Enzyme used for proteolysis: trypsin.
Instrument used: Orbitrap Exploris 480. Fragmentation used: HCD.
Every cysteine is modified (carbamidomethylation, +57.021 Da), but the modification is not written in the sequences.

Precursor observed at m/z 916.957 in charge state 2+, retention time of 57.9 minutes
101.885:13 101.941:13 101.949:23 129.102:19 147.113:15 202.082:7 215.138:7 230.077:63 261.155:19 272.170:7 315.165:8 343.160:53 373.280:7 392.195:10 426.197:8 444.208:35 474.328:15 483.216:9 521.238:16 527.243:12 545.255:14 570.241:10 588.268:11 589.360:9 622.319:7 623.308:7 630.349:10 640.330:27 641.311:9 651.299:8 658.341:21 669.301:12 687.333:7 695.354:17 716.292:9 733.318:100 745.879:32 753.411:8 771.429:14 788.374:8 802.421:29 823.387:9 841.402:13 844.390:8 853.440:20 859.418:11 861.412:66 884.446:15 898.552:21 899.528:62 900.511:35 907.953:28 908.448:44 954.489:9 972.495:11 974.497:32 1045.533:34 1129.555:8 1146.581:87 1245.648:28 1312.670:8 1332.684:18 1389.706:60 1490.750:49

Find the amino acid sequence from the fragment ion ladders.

Neutral mass 1831.899 Da (precursor m/z 916.957, 2+).

y series, C-terminal end first, starting from the mass of water plus a proton (19.018):
y1 147.113: +128.095 = K
y2 261.155: +114.042 = N
y3 392.195: +131.040 = M
y4 521.238: +129.043 = E
y6 733.318: +212.080 = possibly D + P (order not shown)
y7 861.412: +128.094 = K
y8 974.497: +113.085 = L/I
y9 1045.533: +71.036 = A
y10 1146.581: +101.048 = T
y11 1245.648: +99.067 = V
y12 1332.684: +87.036 = S
y13 1389.706: +57.022 = G
y14 1490.750: +101.044 = T
Gap from the last y ion to MH+: 342.16 = a stretch that the mass alone does not identify

b series, read from the N-terminus, beginning at a proton (1.007):
b2 230.077: +229.070 = possibly D + N (order not shown)
b3 343.160: +113.083 = L/I
b4 444.208: +101.048 = T
b(n) 687.333: +243.125 = possibly D + K, or R + S (order not shown)
b(n) 788.374: +101.041 = T
b(n) 859.418: +71.044 = A
b(n) 972.495: +113.077 = L/I
b(n) 1312.670: +340.175 = a stretch that the mass alone does not identify

Result: (229.070 Da)LTGSVTALK(212.080 Da)EMNK, incomplete where a mass is shown. L stands for leucine or isoleucine, which have the same mass.

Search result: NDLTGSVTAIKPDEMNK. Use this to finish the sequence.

The gap of 229.070 is ND, calculated 229.070.
The gap of 212.080 is PD, calculated 212.080.
Whole peptide: calculated 1831.899 Da, measured 1831.899.

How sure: 0.99
Ions assigned: 129.102 [y1-H2O] | 147.113 [y1] | 202.082 [a2] | 215.138 [internal LT] | 230.077 [b2] | 261.155 [y2] | 315.165 [a3] | 343.160 [b3] | 392.195 [y3] | 426.197 [b4-H2O] | 444.208 [b4] | 483.216 [b5-H2O] | 521.238 [y4] | 687.333 [b7] | 695.354 [y13^2] | 716.292 [y6-NH3] | 733.318 [y6] | 745.879 [y14^2] | 788.374 [b8] | 802.421 [y15^2] | 841.402 [b9-H2O] | 844.390 [y7-NH3] | 859.418 [b9] | 861.412 [y7] | 907.953 [prec-H2O^2] | 908.448 [prec-NH3^2] | 954.489 [b10-H2O] | 972.495 [b10] | 974.497 [y8] | 1045.533 [y9] | 1129.555 [y10-NH3] | 1146.581 [y10] | 1245.648 [y11] | 1312.670 [b13] | 1332.684 [y12] | 1389.706 [y13] | 1490.750 [y14]